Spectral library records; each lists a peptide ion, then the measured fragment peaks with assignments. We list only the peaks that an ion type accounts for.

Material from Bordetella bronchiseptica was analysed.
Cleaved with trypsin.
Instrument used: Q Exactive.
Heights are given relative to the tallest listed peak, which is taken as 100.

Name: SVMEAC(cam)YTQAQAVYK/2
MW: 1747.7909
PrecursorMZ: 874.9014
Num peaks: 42
101.071 5 immonium Q
104.053 73 immonium M
129.102 19 y(1)-H2O
130.086 16 y(1)-NH3
133.043 11 immonium C(cam)
136.076 25 immonium Y
147.113 28 y(1)
159.113 100 a(2)
187.107 91 b(2)
200.103 12 QA internal
230.113 6 TQ internal
232.074 16 AC(cam) internal
233.095 29 ME-CO internal
261.090 78 ME internal
271.140 10 AQA internal
292.165 7 y(2)-H2O
296.105 10 C(cam)Y-CO internal
299.171 6 QAV internal
300.136 6 b(3)-H2O
310.176 51 y(2)
318.148 28 b(3)
324.101 7 C(cam)Y internal
332.127 39 MEA internal
343.107 9 EAC(cam)-H2O internal
361.118 8 EAC(cam) internal
370.210 6 AQAV internal
409.244 16 y(3)
419.198 6 a(4)
447.191 19 b(4)
480.281 28 y(4)
518.228 7 b(5)
591.311 8 y(5)-NH3
608.341 19 y(5)
679.376 28 y(6)
790.409 9 y(7)-NH3
807.436 17 y(7)
908.482 45 y(8)
1071.545 32 y(9)
1231.577 34 y(10)
1302.614 28 y(11)
1431.657 16 y(12)
1562.695 6 y(13)
Chance of being right: 0.99

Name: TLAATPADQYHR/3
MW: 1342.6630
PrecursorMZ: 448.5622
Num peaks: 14
101.072 29 immonium Q
110.072 34 immonium H
112.087 9 immonium R-NH3
136.076 23 immonium Y
158.092 9 y(1)-NH3
175.119 46 y(1)
187.144 100 a(2)
215.139 18 b(2)
312.178 6 y(2)
443.712 19 y(7)^2
603.301 14 y(4)
718.328 15 y(5)
789.365 19 y(6)
886.418 28 y(7)
Chance of being right: 0.99